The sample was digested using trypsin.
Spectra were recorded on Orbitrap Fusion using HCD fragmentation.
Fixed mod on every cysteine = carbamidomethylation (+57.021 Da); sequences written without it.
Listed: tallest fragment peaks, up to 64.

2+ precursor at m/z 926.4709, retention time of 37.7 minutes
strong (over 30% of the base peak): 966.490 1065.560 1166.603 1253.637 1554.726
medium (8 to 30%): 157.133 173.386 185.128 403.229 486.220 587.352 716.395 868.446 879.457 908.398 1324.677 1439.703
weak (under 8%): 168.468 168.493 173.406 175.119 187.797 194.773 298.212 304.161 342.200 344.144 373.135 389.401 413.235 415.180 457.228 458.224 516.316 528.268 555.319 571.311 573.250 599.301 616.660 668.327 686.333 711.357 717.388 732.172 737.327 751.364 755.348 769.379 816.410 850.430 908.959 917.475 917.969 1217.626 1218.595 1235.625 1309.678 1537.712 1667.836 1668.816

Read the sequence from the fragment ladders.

Taking the precursor at m/z 926.4709 with its charge of 2+, we get a neutral mass of 1850.927 Da.

y ions, from the C-terminus, starting at water plus a proton (19.018):
y1 175.119: +156.101 = R
y2 304.161: +129.042 = E
y3 403.229: +99.068 = V
y4 516.316: +113.087 = L/I
y5 587.352: +71.036 = A
y6 716.395: +129.043 = E
y7 879.457: +163.062 = Y
y8 966.490: +87.033 = S
y9 1065.560: +99.070 = V
y10 1166.603: +101.043 = T
y11 1253.637: +87.034 = S
y12 1324.677: +71.040 = A
y13 1439.703: +115.026 = D
y14 1554.726: +115.023 = D
MH+ exceeds the last y ion by 297.21, corresponding to an unresolved gap

b ladder from the N-terminus, baseline proton = 1.007:
b2 185.128: +184.121 = maybe A + L/I; order not shown
b3 298.212: +113.084 = L/I
b4 413.235: +115.023 = D
b5 528.268: +115.033 = D
b6 599.301: +71.033 = A
b7 686.333: +87.032 = S

Result: (184.121 Da)LDDASTVSYEALVER, incomplete where a mass is shown. L is written for L/I.

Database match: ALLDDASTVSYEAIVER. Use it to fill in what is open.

Gap 184.121 -> AL (184.121)
Peptide mass: 1850.926 Da (calculated).

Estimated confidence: 0.99
Interpreted peaks:
175.12 → y1
304.16 → y2
403.23 → y3
516.32 → y4
587.35 → y5
716.40 → y6
879.46 → y7
966.49 → y8
1065.56 → y9
1166.60 → y10
1253.64 → y11
1324.68 → y12
1439.70 → y13
1554.73 → y14
185.13 → b2
298.21 → b3
413.24 → b4
528.27 → b5
599.30 → b6
686.33 → b7
1235.63 → y11-H2O
711.36 → y13-H2O++
1537.71 → y14-NH3
668.33 → b7-H2O
769.38 → b8-H2O
868.45 → b9-H2O
157.13 → a2
571.31 → a6
917.48 → precursor-H2O++
342.20 → internal-LLD
344.14 → internal-LDD
415.18 → internal-LDDA
457.23 → internal-LLDD
917.97 → precursor-H2O++ iso1